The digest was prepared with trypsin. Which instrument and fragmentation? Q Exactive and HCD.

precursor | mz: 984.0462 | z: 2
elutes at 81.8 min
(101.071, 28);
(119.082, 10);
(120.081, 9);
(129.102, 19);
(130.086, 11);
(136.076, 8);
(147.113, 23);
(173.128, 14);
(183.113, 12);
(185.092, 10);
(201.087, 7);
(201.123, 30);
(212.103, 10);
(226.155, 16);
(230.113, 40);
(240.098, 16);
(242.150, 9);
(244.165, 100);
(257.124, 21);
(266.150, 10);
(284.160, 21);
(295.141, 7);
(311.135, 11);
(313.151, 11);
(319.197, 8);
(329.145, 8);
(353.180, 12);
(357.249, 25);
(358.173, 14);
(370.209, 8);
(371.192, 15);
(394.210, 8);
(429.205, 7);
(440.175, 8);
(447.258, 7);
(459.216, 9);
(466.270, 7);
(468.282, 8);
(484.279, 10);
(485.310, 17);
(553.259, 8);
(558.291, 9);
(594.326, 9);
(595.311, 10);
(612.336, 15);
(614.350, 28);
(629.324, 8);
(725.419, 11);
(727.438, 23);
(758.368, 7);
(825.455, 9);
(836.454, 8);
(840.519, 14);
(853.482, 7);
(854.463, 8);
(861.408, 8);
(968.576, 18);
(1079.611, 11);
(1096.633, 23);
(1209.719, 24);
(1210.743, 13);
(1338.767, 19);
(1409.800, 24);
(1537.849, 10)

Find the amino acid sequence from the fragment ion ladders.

With m/z 984.0462 and charge 2+, the precursor has a neutral mass of 1966.078 Da.

y ions in order from the C-terminus, measured from water plus a proton (19.018):
y1 147.113: +128.095 = K
y2 244.165: +97.052 = P
y3 357.249: +113.084 = L/I
y4 485.310: +128.061 = Q
y5 614.350: +129.040 = E
y6 727.438: +113.088 = L/I
y7 840.519: +113.081 = L/I
y8 968.576: +128.057 = Q
y9 1096.633: +128.057 = Q
y10 1209.719: +113.086 = L/I
y11 1338.767: +129.048 = E
y12 1409.800: +71.033 = A
y13 1537.849: +128.049 = Q
Step from the last y ion to MH+: 429.24 = a stretch of undetermined residues

b fragments, read from the N-terminus, starting with one proton (1.007):
b2 201.123: +200.116 = a gap that may be L/I + S, or T + V (this step gives no order)
b(n) 558.291: +357.168 = a stretch of undetermined residues
b(n) 629.324: +71.033 = A
b(n) 758.368: +129.044 = E

The complement of y 1537.849 lies 229.12 from b 201.123: a gap that may be Q + T (this step gives no order)

Together the steps give (200.116 Da)(229.12 Da)QAELQQLLEQLPK, with each open stretch written as its mass. Any L could be I.

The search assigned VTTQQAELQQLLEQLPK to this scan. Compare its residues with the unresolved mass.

VT weighs 200.116, for the gap of 200.116.
TQ weighs 229.106, for the gap of 229.12.
The peptide's calculated mass is 1966.074 Da.

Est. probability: 99%
Peak annotations: y1 = 147.113; y2 = 244.165; y3 = 357.249; y4 = 485.310; y5 = 614.350; y6 = 727.438; y7 = 840.519; y8 = 968.576; y9 = 1096.633; y10 = 1209.719; y11 = 1338.767; y12 = 1409.800; y13 = 1537.849; b2 = 201.123; b5 = 558.291; b6 = 629.324; b7 = 758.368; y1-H2O = 129.102; y1-NH3 = 130.086; y2-H2O = 226.155; y4-NH3 = 468.282; y9-NH3 = 1079.611; b2-H2O = 183.113; b3-H2O = 284.160; a2 = 173.128; int AE = 201.087; int TQ-H2O = 212.103; int TQ = 230.113; int LQ = 242.150; int QQ = 257.124; int QAE-H2O = 311.135; int QAE = 329.145; int ELQ-H2O = 353.180; int TQQ = 358.173; int LQQ = 370.209; int ELQ = 371.192; int TQQA = 429.205; int TTQQ = 459.216; int QLLE = 484.279; imm Q = 101.071